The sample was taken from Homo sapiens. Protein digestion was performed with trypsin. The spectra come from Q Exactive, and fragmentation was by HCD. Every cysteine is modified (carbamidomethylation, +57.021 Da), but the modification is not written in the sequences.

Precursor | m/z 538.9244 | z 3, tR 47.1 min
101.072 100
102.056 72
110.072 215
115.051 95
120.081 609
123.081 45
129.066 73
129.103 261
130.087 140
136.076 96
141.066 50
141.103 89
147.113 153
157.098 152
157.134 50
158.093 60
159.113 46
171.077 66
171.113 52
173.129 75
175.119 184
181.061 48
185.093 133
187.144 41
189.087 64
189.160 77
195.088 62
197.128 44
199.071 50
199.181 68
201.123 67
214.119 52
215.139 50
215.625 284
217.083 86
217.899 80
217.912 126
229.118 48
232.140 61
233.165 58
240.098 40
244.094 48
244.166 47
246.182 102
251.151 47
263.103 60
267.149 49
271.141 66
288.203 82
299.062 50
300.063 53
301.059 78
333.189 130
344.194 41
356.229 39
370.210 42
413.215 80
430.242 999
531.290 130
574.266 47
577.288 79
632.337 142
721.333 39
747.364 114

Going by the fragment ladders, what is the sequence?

The neutral mass calculated from the precursor m/z 538.9244 and charge 3+ is 1613.751 Da.

Take water plus a proton (19.018) as the start and read the y series from the C-terminus:
y1 175.119: +156.101 = R
y2 232.140: +57.021 = G
y3 333.189: +101.049 = T
y4 430.242: +97.053 = P
y5 531.290: +101.048 = T
y6 632.337: +101.047 = T
y7 747.364: +115.027 = D
Mass difference, last y ion to MH+: 867.39 = a gap (residues unknown)

b series, read from the N-terminus, starting from a proton (1.007):
b2 185.093: +184.086 = a gap that may be P + S (this step gives no order)
b 574.266: +389.173 = a gap (residues unknown)
b 721.333: +147.067 = F

The complement of y 747.364 lies 147.07 from b 721.333: F

Reading, N- to C-terminus: <184.086><389.173>FFDTTPTGR (unresolved stretches are given as masses).

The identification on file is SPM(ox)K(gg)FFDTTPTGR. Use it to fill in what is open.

SP accounts for the 184.086 gap (calc. 184.085).
M(ox)K(gg) accounts for the 389.173 gap (calc. 389.173).
Its calculated mass is 1613.751 Da, and the precursor gives 1613.751.

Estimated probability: 0.99
What each peak is:
y1 175.12
y2 232.14
y3 333.19
y4 430.24
y4++ 215.63
y5 531.29
y6 632.34
y7 747.36
b2 185.09
b4 574.27
b5 721.33
y1-NH3 158.09
y4-NH3 413.22
a2 157.10
internal-DT-CO 189.09
internal-DT-H2O 199.07
internal-DT 217.08
internal-FD 263.10
Imm-F 120.08